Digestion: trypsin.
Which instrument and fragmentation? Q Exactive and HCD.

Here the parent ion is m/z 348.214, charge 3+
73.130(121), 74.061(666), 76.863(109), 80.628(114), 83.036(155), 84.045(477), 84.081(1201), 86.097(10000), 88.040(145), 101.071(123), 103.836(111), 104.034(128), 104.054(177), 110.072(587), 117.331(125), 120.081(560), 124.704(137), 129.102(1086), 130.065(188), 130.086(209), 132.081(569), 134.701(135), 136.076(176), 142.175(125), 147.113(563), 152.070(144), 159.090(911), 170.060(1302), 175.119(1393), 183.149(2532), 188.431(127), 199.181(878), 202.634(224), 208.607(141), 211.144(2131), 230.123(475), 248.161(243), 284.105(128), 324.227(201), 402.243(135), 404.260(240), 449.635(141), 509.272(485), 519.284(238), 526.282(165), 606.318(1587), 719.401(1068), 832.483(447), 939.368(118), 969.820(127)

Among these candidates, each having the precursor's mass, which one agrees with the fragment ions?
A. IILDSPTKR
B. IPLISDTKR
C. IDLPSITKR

B, which is IPLISDTKR. Tally of matched b and y ions: 3 for A, 9 for B and 4 for C.

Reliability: 99%
Fragment matches:
175.119,y1
404.260,y3
202.634,y3²⁺
519.284,y4
606.318,y5
719.401,y6
832.483,y7
211.144,b2
324.227,b3
183.149,a2
526.282,internal PLISD
74.061,Imm-T
84.081,Imm-K-NH3
86.097,Imm-L/I
88.040,Imm-D